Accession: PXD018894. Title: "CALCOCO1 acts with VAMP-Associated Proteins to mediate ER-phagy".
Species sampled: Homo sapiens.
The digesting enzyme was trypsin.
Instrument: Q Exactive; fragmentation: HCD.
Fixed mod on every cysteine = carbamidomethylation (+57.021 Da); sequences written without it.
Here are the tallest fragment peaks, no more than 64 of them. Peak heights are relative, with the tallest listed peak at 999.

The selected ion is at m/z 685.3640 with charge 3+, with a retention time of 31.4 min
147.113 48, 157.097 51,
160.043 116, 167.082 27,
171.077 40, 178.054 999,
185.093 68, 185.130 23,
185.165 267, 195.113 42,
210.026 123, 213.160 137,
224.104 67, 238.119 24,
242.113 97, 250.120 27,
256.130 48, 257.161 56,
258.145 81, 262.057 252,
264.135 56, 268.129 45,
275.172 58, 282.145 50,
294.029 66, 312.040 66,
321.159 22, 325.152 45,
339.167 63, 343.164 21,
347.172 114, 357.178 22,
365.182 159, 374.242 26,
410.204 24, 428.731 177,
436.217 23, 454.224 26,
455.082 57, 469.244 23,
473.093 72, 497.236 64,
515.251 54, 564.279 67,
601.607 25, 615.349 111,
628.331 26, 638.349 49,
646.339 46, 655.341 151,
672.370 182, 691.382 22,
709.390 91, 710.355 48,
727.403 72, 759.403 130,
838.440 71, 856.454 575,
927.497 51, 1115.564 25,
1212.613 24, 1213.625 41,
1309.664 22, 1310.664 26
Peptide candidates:
1. LVSTATTAPPSTAPSGPGSVQK (99%)
Modifications: none
Chemical formula: C88H148N24O32
Intensity explained: 48%
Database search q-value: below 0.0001
Observed mass: 2053.070 Da
Residues whose order the peaks leave open: L1-V2, S3-A8, S11-T12, P17-S19
Explained peaks: 856.454: y9, 185.165: a2, 672.370: y7, 428.731: y9++, 655.341: y14++, 213.160: b2, 759.403: y8, 615.349: y6, 242.113: int PSG, 258.145: y2-NH3, 727.403: b8-H2O, 838.440: y9-H2O, 224.104: int PSG-H2O, 339.167: int PSGP, 275.172: y2, 257.161: y2-H2O, 264.135: int PPS-H2O, 927.497: y10, 282.145: int PPS, 147.113: y1, 256.130: int APS, 646.339: y14-H2O++, 1310.664: y14 isotope, 374.242: y3, 1115.564: y12, 1212.613: y13, 238.119: int APS-H2O, 469.244: int PGSVQ, 357.178: int PSTA, 1309.664: y14